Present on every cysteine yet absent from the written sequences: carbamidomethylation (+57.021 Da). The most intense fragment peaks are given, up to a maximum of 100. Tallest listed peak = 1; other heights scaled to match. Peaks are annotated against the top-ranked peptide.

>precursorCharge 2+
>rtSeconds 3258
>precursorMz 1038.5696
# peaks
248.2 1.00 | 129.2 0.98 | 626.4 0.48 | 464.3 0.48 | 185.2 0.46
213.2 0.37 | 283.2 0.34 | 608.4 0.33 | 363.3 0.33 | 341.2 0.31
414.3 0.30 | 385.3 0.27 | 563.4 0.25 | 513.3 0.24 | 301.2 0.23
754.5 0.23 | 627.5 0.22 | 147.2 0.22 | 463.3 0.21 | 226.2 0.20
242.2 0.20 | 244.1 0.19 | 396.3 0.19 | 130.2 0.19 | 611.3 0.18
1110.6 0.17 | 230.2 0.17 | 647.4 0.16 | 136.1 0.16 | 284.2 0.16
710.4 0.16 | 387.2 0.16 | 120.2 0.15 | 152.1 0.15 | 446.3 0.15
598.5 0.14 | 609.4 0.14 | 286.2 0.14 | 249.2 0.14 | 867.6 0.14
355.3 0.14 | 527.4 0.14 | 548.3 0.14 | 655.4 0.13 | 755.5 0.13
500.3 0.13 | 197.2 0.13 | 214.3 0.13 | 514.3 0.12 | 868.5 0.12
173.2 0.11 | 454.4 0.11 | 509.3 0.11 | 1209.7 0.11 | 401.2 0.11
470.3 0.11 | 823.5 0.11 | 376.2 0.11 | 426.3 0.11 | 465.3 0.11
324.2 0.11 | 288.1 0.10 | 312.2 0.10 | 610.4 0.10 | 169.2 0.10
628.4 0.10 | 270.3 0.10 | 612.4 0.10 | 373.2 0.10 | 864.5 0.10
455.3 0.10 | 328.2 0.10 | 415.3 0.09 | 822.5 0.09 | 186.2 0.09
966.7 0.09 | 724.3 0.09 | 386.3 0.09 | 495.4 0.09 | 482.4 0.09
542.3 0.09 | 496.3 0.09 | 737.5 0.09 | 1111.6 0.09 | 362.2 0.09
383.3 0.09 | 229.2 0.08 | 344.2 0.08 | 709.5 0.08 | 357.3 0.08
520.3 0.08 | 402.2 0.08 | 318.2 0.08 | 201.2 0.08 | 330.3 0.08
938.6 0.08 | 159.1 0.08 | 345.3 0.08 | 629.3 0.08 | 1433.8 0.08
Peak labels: 147.2 y1; 248.2 y2; 363.3 y3; 464.3 y4; 563.4 y5; 710.4 y6; 823.5 y7; 938.6 y8; 527.4 y9²⁺; 1110.6 y10; 1209.7 y11; 213.2 b2; 270.3 b3; 385.3 b4; 513.3 b5; 626.4 b6; 754.5 b7; 867.6 b8; 966.7 b9; 129.2 y1-H2O; 230.2 y2-H2O; 446.3 y4-H2O; 1433.8 y13-NH3; 495.4 b5-H2O; 608.4 b6-H2O; 737.5 b7-NH3; 185.2 a2; 242.2 a3; 357.3 a4; 598.5 a6; 120.2 imm F; 386.3 b4 isotope; 465.3 y4 isotope; 627.5 b6 isotope; 755.5 b7 isotope; 1111.6 y10 isotope
ID: VLGDKIQLVGDDLFVTN[Deamidated]TK
Chance of being right: 0.98
Modifications: deamidation on N17; Formula: C93H154N22O31; Explained intensity: 51%; From protein: Enolase (eno, P0A6Q1); Organism: Escherichia coli; Observed mass: 2075.125 Da; Stretches of unproven order: V1-L2

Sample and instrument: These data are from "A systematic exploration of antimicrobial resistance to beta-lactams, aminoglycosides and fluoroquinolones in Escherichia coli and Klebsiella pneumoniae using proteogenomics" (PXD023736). The specimen is from Escherichia coli. Conditions of this sample: material: cell pellet; medium: Mueller-Hinton II broth; time: overnight culture. Protease used: trypsin. MS instrument: Orbitrap Fusion Lumos | fragmentation: HCD. The fragment scans are low resolution (about ±0.5 m/z).